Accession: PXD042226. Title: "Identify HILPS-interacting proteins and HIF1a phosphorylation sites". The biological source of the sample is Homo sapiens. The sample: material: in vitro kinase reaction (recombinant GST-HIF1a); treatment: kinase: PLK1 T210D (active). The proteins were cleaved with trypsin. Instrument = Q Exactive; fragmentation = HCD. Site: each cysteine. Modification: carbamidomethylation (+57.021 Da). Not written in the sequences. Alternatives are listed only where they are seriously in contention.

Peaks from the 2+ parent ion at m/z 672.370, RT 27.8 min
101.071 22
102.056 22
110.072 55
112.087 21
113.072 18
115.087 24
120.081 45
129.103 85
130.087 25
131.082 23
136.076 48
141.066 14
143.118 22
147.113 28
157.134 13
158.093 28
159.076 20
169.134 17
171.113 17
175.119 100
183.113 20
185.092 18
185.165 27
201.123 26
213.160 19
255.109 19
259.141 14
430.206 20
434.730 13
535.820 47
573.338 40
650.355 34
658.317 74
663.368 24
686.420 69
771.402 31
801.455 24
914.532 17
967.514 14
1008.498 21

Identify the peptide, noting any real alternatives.
GTDRLDLPVTTR (0.99)

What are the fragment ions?
175.119 [y1]; 573.338 [y5]; 686.420 [y6]; 801.455 [y7]; 914.532 [y8]; 535.820 [y9^2]; 159.076 [b2]; 430.206 [b4]; 658.317 [b6]; 771.402 [b7]; 434.730 [b8^2]; 967.514 [b9]; 158.093 [y1-NH3]; 259.141 [y2-NH3]; 141.066 [b2-H2O]; 131.082 [a2]; 663.368 [parent-H2O^2]; 183.113 [int VT-H2O]; 201.123 [int VT]; 112.087 [Imm-R-NH3]